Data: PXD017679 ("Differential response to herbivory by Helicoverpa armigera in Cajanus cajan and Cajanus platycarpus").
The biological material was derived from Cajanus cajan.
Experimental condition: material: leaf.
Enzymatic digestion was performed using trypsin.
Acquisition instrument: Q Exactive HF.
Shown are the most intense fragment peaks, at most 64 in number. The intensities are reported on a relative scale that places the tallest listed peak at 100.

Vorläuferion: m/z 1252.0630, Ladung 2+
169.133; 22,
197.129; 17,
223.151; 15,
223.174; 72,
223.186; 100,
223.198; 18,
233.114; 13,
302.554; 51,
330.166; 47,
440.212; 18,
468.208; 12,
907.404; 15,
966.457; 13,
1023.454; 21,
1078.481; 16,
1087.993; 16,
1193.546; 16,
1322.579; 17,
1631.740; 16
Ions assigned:
y2	233.114
y3	330.166
y4-H2O	440.212
b4-H2O	468.208
b16-H2O(2+)	907.404
b18(2+)	1023.454
b19-H2O(2+)	1078.481
b10	1193.546
b11	1322.579
b14	1631.740
Candidates:
1. EVQEEEQAHLETAHAEVDQPVD (good)
Modifications: none; Elemental formula: C104H159N29O43; Monoisotopic mass: 2502.1147 Da; Precursor error: -1.3 ppm; Matched intensity: 37%; From protein: Cell elongation protein diminuto (KK1_021996, A0A151TMT0); Protein positions: 405-426; Taxon: Cajanus cajan